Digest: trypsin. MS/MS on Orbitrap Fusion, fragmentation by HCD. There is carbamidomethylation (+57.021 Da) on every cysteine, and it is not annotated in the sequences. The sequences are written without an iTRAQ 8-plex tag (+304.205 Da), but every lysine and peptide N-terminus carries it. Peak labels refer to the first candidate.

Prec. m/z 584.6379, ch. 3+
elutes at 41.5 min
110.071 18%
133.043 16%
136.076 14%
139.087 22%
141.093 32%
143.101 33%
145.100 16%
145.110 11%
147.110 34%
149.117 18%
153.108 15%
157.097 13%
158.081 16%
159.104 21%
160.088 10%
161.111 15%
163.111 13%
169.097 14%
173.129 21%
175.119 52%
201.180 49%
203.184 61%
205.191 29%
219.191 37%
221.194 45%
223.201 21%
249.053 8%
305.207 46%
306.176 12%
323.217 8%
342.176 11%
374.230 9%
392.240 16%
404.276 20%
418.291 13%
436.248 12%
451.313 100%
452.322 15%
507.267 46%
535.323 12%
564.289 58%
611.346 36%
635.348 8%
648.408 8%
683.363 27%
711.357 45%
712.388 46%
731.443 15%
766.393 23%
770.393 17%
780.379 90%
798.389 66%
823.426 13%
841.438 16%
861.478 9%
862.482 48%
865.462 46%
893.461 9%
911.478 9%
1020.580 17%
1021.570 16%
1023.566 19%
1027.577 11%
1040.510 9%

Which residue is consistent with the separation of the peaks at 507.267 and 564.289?
The peaks are 57.022 apart, matching glycine (G) with residue mass 57.021.

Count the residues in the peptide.
10 residues.

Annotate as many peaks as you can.
451.31,y1
611.35,y2
306.18,y2^2
712.39,y3
841.44,y4
392.24,b1
507.27,b2
564.29,b3
711.36,b4
798.39,b5
911.48,b6
1040.51,b7
823.43,y4-18
780.38,b5-18
893.46,b6-18
683.36,a4
770.39,a5
133.04,immonium C(cam)

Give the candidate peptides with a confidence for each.
1. SDGFSIETCK (0.99)